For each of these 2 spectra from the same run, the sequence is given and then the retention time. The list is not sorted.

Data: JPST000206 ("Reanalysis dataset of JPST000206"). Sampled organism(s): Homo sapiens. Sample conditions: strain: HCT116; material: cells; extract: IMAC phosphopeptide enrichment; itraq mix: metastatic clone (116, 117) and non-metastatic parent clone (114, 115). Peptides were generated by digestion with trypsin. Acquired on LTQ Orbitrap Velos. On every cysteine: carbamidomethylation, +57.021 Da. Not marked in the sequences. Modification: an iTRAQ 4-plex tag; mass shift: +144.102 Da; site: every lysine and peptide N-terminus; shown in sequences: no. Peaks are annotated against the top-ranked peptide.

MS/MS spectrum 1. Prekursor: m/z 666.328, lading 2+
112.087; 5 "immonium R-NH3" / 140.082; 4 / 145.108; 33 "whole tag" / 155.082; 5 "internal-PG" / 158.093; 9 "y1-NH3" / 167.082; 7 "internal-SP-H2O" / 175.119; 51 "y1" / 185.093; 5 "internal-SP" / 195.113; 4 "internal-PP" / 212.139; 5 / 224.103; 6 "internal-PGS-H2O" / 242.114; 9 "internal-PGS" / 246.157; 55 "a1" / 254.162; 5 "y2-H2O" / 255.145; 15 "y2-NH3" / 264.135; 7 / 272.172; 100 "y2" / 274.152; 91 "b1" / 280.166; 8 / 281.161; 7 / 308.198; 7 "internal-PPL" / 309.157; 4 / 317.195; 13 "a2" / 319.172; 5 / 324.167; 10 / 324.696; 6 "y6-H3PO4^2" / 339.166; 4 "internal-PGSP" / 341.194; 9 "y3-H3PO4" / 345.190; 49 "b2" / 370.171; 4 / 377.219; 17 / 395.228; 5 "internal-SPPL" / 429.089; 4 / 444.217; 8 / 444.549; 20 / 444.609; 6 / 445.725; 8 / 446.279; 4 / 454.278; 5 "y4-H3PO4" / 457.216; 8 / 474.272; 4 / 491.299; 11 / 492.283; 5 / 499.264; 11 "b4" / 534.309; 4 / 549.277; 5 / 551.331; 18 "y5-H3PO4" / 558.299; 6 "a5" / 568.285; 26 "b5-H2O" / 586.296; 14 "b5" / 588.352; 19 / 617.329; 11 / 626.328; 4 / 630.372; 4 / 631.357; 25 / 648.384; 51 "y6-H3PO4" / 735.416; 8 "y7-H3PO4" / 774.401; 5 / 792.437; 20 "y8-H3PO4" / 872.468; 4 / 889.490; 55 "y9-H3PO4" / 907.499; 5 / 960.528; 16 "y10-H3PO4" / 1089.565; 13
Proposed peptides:
1. EAPGSPPLS[Phospho]PR 99%
Retention time: 34.8 min

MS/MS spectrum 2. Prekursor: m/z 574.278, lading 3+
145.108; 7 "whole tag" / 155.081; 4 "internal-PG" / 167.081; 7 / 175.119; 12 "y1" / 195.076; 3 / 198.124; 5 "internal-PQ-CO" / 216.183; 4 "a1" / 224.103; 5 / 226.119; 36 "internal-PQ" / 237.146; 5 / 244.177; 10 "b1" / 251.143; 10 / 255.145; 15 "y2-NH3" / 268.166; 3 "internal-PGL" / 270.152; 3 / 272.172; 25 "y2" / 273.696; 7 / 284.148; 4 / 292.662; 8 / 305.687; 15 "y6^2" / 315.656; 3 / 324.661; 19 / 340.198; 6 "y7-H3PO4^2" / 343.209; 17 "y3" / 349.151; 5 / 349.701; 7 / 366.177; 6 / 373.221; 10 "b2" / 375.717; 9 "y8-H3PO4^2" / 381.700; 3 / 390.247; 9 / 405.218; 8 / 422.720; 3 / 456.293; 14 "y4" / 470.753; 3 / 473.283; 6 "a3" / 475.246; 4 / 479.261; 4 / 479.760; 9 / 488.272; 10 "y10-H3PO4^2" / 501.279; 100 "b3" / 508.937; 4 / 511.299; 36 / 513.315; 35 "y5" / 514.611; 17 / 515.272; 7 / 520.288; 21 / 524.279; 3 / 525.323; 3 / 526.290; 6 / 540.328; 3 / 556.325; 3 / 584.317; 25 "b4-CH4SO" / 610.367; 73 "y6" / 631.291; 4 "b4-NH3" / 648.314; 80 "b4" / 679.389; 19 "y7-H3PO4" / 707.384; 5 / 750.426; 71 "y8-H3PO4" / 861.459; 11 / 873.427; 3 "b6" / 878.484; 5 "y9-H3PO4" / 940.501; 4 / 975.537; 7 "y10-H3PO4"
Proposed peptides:
1. VEQM[Oxidation]PQAS[Phospho]PGLAPR 99%
Retention time: 41.2 min